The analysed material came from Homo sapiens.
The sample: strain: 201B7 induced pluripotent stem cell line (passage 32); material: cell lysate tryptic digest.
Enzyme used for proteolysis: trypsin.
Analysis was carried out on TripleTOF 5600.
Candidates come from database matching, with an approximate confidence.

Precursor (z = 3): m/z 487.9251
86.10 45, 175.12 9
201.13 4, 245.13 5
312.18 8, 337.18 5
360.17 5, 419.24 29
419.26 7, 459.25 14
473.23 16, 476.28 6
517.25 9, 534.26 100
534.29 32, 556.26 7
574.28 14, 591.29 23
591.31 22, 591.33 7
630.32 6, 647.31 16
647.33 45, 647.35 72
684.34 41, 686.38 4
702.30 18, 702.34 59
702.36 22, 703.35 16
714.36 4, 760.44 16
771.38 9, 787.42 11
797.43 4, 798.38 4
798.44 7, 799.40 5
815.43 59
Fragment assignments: [(175.12, "y1 +R"), (419.24, "y3 +ML"), (534.26, "y4 +D"), (647.35, "y5 +I"), (760.44, "y6 +I"), (312.18, "b3 +TPL"), (459.25, "b4 +F"), (574.28, "b5 +D"), (702.34, "b6 +Q"), (630.32, "y5-NH3"), (556.26, "b5-H2O"), (798.38, "b7-NH3"), (245.13, "ML internal"), (473.23, "PLFD internal")]
Best hit: TPLFDQIIDMLR
Probability: 99%
Monoisotopic mass: 1460.7697 Da
Mass error: -11.1 ppm
Explained intensity: 46%
Bonds covered: 8 of 11
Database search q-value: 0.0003
Protein: Delta-1-pyrroline-5-carboxylate synthase (ALDH18A1, P54886)
Species: Homo sapiens
Neutral mass: 1460.753 Da